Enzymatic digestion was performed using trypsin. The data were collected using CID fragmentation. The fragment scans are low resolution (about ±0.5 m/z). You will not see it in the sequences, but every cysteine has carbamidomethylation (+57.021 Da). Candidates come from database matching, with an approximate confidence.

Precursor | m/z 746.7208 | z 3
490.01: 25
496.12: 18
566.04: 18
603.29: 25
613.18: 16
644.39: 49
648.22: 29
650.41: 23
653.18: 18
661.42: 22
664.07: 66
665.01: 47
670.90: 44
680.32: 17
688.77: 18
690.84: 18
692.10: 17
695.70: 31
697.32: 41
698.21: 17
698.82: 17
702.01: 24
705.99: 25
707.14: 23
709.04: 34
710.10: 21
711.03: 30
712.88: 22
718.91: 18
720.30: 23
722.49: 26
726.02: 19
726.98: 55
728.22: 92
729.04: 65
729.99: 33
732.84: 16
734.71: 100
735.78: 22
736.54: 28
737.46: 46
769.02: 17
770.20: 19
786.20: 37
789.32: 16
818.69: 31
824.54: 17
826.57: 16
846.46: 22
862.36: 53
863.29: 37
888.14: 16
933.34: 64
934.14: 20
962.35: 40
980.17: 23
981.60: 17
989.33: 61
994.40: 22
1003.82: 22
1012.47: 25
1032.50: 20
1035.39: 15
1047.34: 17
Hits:
* TLSVSDVFLETLSNELDLSR [90%]
Bonds covered: 8 of 19
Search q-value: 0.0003
Stretches of unproven order: T1-L2, S3-V7, E10-L12, N14-L18
Labelled peaks: 603.29 [y5 or b6] | 644.39 [b12-H2O^2+] | 695.70 [y12^2+] | 697.32 [b13^2+] | 769.02 [y13^2+] | 818.69 [y14^2+ or b15^2+] | 846.46 [y7] | 933.34 [y8] | 962.35 [b9] | 989.33 [b18^2+] | 1012.47 [y18^2+] | 1032.50 [b19^2+]